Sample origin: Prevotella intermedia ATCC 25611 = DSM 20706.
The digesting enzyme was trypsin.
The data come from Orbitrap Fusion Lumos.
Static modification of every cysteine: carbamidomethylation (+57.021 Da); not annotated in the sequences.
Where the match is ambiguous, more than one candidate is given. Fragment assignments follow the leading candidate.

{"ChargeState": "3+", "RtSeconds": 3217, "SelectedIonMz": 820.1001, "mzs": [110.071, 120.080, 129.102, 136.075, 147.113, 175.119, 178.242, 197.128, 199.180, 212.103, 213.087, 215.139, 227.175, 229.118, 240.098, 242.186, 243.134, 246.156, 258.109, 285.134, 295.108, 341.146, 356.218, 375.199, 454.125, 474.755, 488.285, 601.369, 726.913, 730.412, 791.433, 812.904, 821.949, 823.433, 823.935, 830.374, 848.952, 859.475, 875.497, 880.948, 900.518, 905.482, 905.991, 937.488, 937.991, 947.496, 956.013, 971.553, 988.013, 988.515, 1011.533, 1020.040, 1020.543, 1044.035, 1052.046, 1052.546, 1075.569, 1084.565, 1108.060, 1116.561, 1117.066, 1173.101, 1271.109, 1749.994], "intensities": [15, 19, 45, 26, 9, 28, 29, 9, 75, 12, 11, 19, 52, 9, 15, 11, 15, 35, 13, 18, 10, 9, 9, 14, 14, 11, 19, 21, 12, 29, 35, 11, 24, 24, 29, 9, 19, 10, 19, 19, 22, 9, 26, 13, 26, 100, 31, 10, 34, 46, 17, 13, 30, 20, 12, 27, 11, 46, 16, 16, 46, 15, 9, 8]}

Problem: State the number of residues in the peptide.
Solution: A total of 21 residues.

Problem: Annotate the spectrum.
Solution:
175.12,y1
199.18,a2
227.18,b2
246.16,y2
356.22,b3
375.20,y3
488.29,y4
601.37,y5
730.41,y6
791.43,y14-CH4SO(2+)
823.43,y14(2+)
823.94,y14(2+) iso1
848.95,y15-CH4SO(2+)
880.95,y15(2+)
900.52,y8
937.49,y16(2+)
937.99,y16(2+) iso1
956.01,y17-CH4SO(2+)
971.55,y9
988.01,y17(2+)
988.52,y17(2+) iso1
1020.04,y18-CH4SO(2+)
1020.54,y18-CH4SO(2+) iso1
1052.05,y18(2+)
1052.55,y18(2+) iso1
1084.57,y19-CH4SO(2+)
1108.06,y19-NH3(2+)
1116.56,y19(2+)
1173.10,y20(2+)

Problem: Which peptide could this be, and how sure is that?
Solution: LLEQTLDERLEM(ox)AGIEIIEAR (0.99)

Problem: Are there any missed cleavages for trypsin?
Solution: Cleavage was missed after R9, for a total of 1.

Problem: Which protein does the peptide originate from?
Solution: Band 7 protein (CLI71_06175, A0A2A6EFW7), residues 215 to 235; number of other genes with the same peptide: 9.